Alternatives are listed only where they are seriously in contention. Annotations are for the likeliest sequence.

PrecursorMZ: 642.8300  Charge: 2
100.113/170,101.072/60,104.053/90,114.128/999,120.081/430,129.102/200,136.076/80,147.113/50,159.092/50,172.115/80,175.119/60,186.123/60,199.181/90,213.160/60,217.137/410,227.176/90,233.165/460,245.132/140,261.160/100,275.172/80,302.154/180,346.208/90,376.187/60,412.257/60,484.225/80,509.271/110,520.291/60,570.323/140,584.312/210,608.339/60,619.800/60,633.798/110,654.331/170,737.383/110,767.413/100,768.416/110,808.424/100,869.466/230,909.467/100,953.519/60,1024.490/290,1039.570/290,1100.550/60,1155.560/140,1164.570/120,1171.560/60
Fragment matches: 233.165 -> a2; 120.081 -> immonium F; 1024.490 -> y10; 129.102 -> y1-H2O; 509.271 -> y5; 737.383 -> y7; 261.160 -> b2; 808.424 -> y8; 909.467 -> y9; 346.208 -> y4; 136.076 -> immonium Y; 275.172 -> y3; 186.123 -> y2-H2O; 376.187 -> b3; 608.339 -> y6; 1171.560 -> y11; 147.113 -> y1
Leading candidate: LFDTAEVYAAGK (confident, 99%)
Chemical formula: C59H89N13O19; Theoretical neutral mass: 1283.6398 Da; Precursor error: +4.4 ppm; Explained intensity: 35%; Bond coverage: 10 of 11; Neutral mass: 1283.645 Da; Specificity: one end was not made by the enzyme

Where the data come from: Species of origin: Mus musculus. The sample: material: brain. For digestion, trypsin was used. The instrument used was Q Exactive.